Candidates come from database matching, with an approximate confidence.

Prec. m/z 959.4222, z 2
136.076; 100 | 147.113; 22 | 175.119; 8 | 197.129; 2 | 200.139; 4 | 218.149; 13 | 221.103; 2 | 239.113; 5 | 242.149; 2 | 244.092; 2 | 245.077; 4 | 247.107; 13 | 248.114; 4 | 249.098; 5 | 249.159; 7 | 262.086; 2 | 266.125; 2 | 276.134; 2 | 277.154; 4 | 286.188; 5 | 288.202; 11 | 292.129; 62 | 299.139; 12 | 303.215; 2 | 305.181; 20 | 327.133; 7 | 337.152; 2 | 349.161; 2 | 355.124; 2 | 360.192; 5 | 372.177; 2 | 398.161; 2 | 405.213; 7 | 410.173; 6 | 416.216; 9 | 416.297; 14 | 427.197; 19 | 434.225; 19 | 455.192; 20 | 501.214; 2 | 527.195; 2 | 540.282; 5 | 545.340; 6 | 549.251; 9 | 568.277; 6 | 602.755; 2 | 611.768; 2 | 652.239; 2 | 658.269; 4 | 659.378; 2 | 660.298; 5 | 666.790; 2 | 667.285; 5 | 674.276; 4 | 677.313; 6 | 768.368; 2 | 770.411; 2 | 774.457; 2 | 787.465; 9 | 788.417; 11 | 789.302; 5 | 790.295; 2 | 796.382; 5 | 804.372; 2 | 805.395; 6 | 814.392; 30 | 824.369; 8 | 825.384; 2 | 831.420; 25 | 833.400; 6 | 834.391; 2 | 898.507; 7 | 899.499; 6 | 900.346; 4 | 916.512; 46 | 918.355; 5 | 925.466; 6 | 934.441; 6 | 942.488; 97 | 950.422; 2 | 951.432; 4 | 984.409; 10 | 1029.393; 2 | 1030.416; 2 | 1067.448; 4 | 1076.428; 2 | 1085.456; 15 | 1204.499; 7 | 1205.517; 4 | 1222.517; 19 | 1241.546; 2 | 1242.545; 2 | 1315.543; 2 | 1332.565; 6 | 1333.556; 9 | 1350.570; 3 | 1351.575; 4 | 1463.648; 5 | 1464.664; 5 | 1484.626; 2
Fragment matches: {"136.08": "imm(Y)", "147.11": "y(1)", "200.14": "y(2)-18", "218.15": "y(2)", "221.10": "int(HT-18)", "239.11": "int(HT)", "242.15": "int(IQ)", "244.09": "int(QD)", "245.08": "int(DE)", "249.16": "int(YI-28)", "262.09": "int(TC[+57.0215])", "266.13": "int(QH)", "276.13": "int(FQ)", "277.15": "int(YI)", "292.13": "b(3)", "299.14": "int(YY-28)", "305.18": "y(3)", "327.13": "int(YY)", "405.21": "int(YIQ)", "416.22": "y(4)-18", "427.20": "a(4)", "434.23": "y(4)", "455.19": "b(4)", "540.28": "a(5)", "549.25": "y(5)", "568.28": "b(5)", "602.76": "y(10)-18^2", "611.77": "y(10)^2", "666.79": "y(11)-18^2", "667.29": "y(11)-17^2", "677.31": "y(6)", "805.40": "a(7)", "824.37": "y(7)", "833.40": "b(7)", "934.44": "b(8)", "950.42": "precursor-18^2", "984.41": "y(8)", "1067.45": "y(9)-18", "1085.46": "y(9)", "1204.50": "y(10)-18", "1222.52": "y(10)", "1241.55": "b(10)", "1242.55": "b(10) isotope", "1332.57": "y(11)-18", "1333.56": "y(11)-17", "1350.57": "y(11)", "1351.58": "b(11)-18", "1463.65": "y(12)", "1464.66": "y(12) isotope", "1484.63": "b(12)"}
Suggested sequence: GAYYIQHTC[+57.0215]FQDESAK 0.99
Modified residues: carbamidomethylation on C9
Molecular formula: C84H120N22O28S
Calculated monoisotopic mass: 1916.8363 Da
Backbone bonds with an ion: 13 of 15
Protein match: Plakophilin-1 (PKP1, Q13835)
Protein positions: 265-280

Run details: The sample analysed here came from Homo sapiens. Experimental condition: material: lung tissue; clinical group: lung squamous cell carcinoma tumor; method: label-free LC-MS/MS, Q Exactive, basic reversed-phase fractionation; fraction: bRPLC fraction 12. Fragmentation type: HCD.